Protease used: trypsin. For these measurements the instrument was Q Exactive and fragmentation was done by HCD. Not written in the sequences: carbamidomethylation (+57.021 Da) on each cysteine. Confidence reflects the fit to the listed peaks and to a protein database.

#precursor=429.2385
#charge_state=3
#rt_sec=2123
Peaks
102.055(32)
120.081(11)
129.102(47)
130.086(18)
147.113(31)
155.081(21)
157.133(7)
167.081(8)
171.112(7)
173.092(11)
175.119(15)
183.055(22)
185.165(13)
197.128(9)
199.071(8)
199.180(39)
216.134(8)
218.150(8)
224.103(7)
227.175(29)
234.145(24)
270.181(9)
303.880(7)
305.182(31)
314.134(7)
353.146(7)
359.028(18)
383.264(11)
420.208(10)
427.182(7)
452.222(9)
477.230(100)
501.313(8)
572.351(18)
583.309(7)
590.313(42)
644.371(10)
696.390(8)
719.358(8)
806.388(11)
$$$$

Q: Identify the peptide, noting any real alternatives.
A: ILVGPSEIGDASK 0.99

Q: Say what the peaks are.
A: 147.113: y1, 234.145: y2, 305.182: y3, 420.208: y4, 477.230: y5, 590.313: y6, 719.358: y7, 806.388: y8, 452.222: y9²⁺, 227.175: b2, 383.264: b4, 696.390: b7, 129.102: y1-H2O, 130.086: y1-NH3, 216.134: y2-H2O, 199.180: a2, 155.081: GP internal, 171.112: IG internal, 270.181: LVG internal, 314.134: PSE internal, 102.055: imm. E

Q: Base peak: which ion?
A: The peak at m/z 477.230 is y5: the last 5 residues (GDASK), charge 1+.

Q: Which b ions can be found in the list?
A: b2, b4 and b7.

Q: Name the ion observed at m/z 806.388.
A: The signal at m/z 806.388 corresponds to y8, namely the last 8 residues (SEIGDASK), charge 1+.

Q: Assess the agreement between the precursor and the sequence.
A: From the calculated m/z, 429.2381, an error of +0.9 ppm follows.